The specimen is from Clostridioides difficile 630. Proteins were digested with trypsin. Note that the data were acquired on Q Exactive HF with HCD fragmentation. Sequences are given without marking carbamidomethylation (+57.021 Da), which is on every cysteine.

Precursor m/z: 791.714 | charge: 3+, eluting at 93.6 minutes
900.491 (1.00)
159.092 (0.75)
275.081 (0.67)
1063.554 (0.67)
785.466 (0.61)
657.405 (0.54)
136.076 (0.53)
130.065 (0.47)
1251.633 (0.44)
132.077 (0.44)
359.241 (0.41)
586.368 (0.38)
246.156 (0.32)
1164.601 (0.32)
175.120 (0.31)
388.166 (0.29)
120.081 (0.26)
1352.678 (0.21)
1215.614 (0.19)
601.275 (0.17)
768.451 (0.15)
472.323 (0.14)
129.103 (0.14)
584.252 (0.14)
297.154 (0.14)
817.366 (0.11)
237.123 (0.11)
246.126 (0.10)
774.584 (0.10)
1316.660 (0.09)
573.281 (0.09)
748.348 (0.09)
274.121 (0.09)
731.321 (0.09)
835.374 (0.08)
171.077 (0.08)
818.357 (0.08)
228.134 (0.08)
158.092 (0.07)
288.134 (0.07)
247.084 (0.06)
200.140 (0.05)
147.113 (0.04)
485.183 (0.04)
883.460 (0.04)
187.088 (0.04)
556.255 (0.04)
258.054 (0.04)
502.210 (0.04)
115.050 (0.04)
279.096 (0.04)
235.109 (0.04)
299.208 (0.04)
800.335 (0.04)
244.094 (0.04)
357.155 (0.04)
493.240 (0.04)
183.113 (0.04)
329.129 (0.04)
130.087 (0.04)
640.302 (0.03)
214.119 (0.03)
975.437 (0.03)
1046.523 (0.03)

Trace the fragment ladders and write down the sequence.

Precursor (3+) at m/z 791.714: neutral mass 2372.120 Da.

y series read C-terminus first; origin at water plus a proton (19.018):
y1 175.120: +156.102 = R
y2 246.156: +71.036 = A
y3 359.241: +113.085 = L/I
y4 472.323: +113.082 = L/I
y5 586.368: +114.045 = N
y6 657.405: +71.037 = A
y7 785.466: +128.061 = Q
y8 900.491: +115.025 = D
y9 1063.554: +163.063 = Y
y10 1164.601: +101.047 = T
y11 1251.633: +87.032 = S
y12 1352.678: +101.045 = T
Mass difference, last y ion to MH+: 1020.45 = residues left unassigned

In the b series, reading runs from the N-terminus and begins at a proton (1.007):
b2 275.081: +274.074 = perhaps C(+57.02) + N (order unknown)
b3 388.166: +113.085 = L/I
b? 502.210: +114.044 = maybe N, or G + G
b? 601.275: +99.065 = V
b? 748.348: +147.073 = F
b? 835.374: +87.026 = S

Joining the ladders at b 835.374 and y 1352.678: 186.08 = W

Partial sequence: <274.074>L<114.044>VFSWTSTYDQANLLAR. Any L could be I.

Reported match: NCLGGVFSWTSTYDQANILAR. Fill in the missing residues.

NC[Carbamidomethyl] weighs 274.074, for the gap of 274.074.
GG weighs 114.043, for the gap of 114.044.
The peptide's calculated mass is 2372.122 Da.

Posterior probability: 0.99
Peak annotations: 115.050 GG internal; 120.081 imm F; 136.076 imm Y; 158.092 y1-NH3; 159.092 imm W; 175.120 y1; 200.140 NI-CO internal; 214.119 GGV internal; 228.134 NI internal; 235.109 FS internal; 244.094 DQ internal; 246.126 CL-CO internal; 246.156 y2; 247.084 a2; 258.054 b2-NH3; 274.121 CL internal; 275.081 b2; 279.096 YD internal; 288.134 WT internal; 359.241 y3; 388.166 b3; 472.323 y4; 485.183 b5-NH3; 502.210 b5; 573.281 a6; 584.252 b6-NH3; 586.368 y5; 601.275 b6; 657.405 y6; 731.321 b7-NH3; 748.348 b7; 785.466 y7; 817.366 b8-H2O; 818.357 b8-NH3; 835.374 b8; 883.460 y8-NH3; 900.491 y8; 1046.523 y9-NH3; 1063.554 y9; 1164.601 y10; 1251.633 y11; 1352.678 y12